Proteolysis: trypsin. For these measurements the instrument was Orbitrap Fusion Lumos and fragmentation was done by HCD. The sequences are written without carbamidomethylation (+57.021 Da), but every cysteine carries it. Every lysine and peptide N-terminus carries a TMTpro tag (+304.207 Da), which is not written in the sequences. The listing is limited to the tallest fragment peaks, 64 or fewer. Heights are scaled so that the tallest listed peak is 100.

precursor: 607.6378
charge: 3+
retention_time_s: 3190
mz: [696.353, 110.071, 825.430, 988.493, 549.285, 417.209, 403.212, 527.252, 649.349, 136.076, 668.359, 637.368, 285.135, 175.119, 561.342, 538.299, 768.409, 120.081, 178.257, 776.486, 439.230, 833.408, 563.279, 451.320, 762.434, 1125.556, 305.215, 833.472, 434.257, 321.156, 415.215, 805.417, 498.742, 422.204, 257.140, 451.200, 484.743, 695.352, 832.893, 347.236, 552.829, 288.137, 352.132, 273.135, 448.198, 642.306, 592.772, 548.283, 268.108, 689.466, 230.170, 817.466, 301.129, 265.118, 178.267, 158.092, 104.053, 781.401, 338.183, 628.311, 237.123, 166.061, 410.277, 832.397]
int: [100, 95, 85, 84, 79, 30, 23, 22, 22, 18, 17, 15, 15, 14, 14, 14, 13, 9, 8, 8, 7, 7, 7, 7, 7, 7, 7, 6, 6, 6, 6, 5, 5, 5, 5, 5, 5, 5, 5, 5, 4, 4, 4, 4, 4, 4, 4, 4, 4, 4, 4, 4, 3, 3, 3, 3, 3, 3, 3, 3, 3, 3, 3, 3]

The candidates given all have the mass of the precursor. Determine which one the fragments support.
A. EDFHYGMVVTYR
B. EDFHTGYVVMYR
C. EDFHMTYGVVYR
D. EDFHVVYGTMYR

A, that is, EDFHYGMVVTYR. Tally of matched b and y ions: 19 for A, 10 for B, 10 for C and 10 for D.

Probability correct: 99%
Peaks accounted for: 104.053 = imm. M, 110.071 = imm. H, 120.081 = imm. F, 136.076 = imm. Y, 158.092 = y1-NH3, 175.119 = y1, 237.123 = int TY-CO, 257.140 = int FH-CO, 265.118 = int TY, 273.135 = int HY-CO, 285.135 = int FH, 288.137 = int GMV, 301.129 = int HY, 305.215 = cleaved tag, 321.156 = y2-NH3, 338.183 = y2, 352.132 = int YGM, 417.209 = b4(2+), 422.204 = y3-NH3, 434.257 = b1, 439.230 = y3, 448.198 = int FHY, 451.200 = int YGMV, 498.742 = b5(2+), 527.252 = b6(2+), 538.299 = y4, 549.285 = b2, 563.279 = y9(2+), 592.772 = b7(2+), 637.368 = y5, 642.306 = b8(2+), 668.359 = a3, 696.353 = b3, 768.409 = y6, 805.417 = a4, 825.430 = y7, 833.408 = b4, 988.493 = y8, 1125.556 = y9